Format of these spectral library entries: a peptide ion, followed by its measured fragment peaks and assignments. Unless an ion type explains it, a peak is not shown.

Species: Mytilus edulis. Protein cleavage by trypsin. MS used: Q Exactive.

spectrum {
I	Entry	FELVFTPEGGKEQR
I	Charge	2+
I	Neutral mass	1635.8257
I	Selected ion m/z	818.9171
mass rel_int label
120.080 245 Imm-F
175.118 194 y1
185.164 72 int(LV-CO)
213.158 104 int(LV)
249.122 214 a2
277.117 675 b2
303.176 96 y2
390.200 370 b3
450.728 86 y8^2
461.275 74 int(LVFT)
674.356 202 y6
900.450 1000 y8
1001.497 413 y9
1148.564 856 y10
1247.638 193 y11
1360.713 103 y12
}
Chance of being right: 99%

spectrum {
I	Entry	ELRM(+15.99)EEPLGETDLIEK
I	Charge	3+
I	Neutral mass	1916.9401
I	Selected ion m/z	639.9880
mass rel_int label
147.113 201 y1
215.138 151 a2
227.102 165 int(EP)
258.144 172 y2-H2O
276.155 161 y2
329.153 124 b5-H2O^2
330.166 120 int(TDL)
389.238 203 y3
451.205 136 b7^2
502.320 163 y4
528.261 235 b4-H2O
611.310 227 b5-CH4SO
657.301 250 b5-H2O
675.306 225 b5
718.398 260 y6
740.354 358 b6-CH4SO
776.361 181 a6
786.343 228 b6-H2O
804.351 846 b6
847.432 161 y7
904.463 1000 y8
1017.549 243 y9
1114.603 221 y10
}
Chance of being right: 99%

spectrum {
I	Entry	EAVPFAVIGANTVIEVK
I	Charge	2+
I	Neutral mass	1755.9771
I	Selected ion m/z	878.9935
mass rel_int label
129.102 209 y1-H2O
147.113 104 y1
173.092 126 a2
201.087 335 b2
316.164 1000 int(PFA)
415.231 433 int(AVPF)
488.307 97 y4
873.496 132 y8
930.525 795 y9
1043.603 794 y10
1142.678 449 y11
1213.716 338 y12
1457.832 398 y14
}
Chance of being right: 99%

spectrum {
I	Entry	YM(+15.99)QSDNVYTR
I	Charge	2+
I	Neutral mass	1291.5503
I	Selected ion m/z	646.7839
mass rel_int label
136.076 1000 Imm-Y
175.118 359 y1
247.108 278 b2-CH4SO
276.166 86 y2
311.104 242 b2
439.228 378 y3
652.342 481 y5
767.367 231 y6
854.402 802 y7
964.447 101 y8-H2O
965.436 459 y8-NH3
982.458 936 y8
1065.490 214 y9-CH4SO
}
Chance of being right: 99%